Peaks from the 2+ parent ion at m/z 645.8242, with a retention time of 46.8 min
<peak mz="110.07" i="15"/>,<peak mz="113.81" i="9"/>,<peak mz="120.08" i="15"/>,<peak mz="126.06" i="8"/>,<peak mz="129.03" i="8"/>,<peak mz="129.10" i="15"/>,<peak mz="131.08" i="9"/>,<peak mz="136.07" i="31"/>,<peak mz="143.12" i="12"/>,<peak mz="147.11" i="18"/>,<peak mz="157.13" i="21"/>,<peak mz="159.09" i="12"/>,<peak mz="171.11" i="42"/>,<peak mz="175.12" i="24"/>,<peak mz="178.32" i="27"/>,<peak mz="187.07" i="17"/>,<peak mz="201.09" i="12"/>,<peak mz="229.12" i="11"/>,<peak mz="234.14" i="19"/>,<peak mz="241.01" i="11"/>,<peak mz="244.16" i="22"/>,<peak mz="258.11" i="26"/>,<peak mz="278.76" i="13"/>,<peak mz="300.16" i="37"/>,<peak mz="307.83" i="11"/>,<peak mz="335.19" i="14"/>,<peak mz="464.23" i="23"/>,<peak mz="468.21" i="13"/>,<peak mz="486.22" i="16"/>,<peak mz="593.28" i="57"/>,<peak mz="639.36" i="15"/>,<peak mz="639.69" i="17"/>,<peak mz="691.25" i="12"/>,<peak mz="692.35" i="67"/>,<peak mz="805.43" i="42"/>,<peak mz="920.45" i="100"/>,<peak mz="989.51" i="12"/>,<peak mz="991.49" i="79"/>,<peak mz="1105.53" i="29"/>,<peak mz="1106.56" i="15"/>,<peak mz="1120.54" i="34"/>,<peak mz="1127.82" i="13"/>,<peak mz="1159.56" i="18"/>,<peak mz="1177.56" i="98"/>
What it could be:
1. LGEADLVEETSK, probability 0.50
2. LGEADIVEETSK, probability 0.50
The sequence fits with Ile and with Leu.
Fragment annotation, assuming the first: [(147.11, "y1"), (234.14, "y2"), (335.19, "y3"), (464.23, "y4"), (593.28, "y5"), (692.35, "y6"), (805.43, "y7"), (920.45, "y8"), (991.49, "y9"), (1120.54, "y10"), (1177.56, "y11"), (171.11, "b2"), (300.16, "b3"), (486.22, "b5"), (129.10, "y1-H2O"), (1159.56, "y11-H2O"), (468.21, "b5-H2O"), (143.12, "a2"), (187.07, "int. GE"), (201.09, "int. EA"), (229.12, "int. DL"), (258.11, "int. GEA")]

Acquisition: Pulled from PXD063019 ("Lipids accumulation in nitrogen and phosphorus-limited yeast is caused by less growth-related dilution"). Species in the dataset: Yarrowia lipolytica and Rhodotorula toruloides. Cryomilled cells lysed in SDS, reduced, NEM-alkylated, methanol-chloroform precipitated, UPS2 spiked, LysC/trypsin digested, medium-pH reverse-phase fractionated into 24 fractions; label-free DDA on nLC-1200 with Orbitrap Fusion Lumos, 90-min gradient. The proteins had been digested by trypsin. MS2 fragmentation method: HCD.